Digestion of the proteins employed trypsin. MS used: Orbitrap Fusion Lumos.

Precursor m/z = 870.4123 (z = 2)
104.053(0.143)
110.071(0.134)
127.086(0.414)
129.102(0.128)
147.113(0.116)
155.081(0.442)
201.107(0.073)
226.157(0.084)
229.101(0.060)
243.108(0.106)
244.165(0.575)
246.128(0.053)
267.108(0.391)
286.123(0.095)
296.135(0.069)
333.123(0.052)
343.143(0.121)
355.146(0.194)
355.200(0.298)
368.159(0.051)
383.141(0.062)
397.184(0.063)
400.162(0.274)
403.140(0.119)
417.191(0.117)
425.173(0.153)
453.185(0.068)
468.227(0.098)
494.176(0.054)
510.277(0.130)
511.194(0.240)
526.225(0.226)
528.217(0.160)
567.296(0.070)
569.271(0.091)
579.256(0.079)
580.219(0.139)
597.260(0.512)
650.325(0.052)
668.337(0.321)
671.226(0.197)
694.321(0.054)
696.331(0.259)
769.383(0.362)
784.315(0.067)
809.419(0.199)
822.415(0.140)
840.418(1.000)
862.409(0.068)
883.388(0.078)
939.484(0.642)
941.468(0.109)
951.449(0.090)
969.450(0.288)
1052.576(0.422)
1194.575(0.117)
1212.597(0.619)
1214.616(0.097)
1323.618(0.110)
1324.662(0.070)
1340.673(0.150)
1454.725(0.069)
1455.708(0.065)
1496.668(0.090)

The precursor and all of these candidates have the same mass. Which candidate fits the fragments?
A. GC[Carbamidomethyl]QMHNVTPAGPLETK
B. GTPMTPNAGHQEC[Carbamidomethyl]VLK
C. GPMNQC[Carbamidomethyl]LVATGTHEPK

C = GPMNQC[Carbamidomethyl]LVATGTHEPK. Matching the b and y ions to the spectrum gives 1 for A, 1 for B and 15 for C.

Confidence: confident
Fragment matches: y8 = 840.418; y9 = 939.484; y11 = 1212.597; y2 = 244.165; b2 = 155.081; y10 = 1052.576; a2 = 127.086; internal HE = 267.108; y7 = 769.383; y6 = 668.337; y3-H2O = 355.200; b4 = 400.162; b5-NH3 = 511.194; b6-NH3 = 671.226; b5 = 528.217; y12 = 1340.673; imm(M) = 104.053; y8-H2O = 822.415; imm(H) = 110.071; y1-H2O = 129.102; internal PMN = 343.143; internal NQC[Carbamidomethyl] = 403.140; y11-H2O = 1194.575; y1 = 147.113; y12-NH3 = 1323.618; internal NQ = 243.108; b3 = 286.123; b14 = 1496.668; y2-H2O = 226.157; b8-NH3 = 883.388; internal PM-CO = 201.107; internal GTH = 296.135; y13 = 1454.725; b7-NH3 = 784.315; internal TGTH = 397.184; b4-NH3 = 383.141; internal PM = 229.101; y6-H2O = 650.325; internal THE = 368.159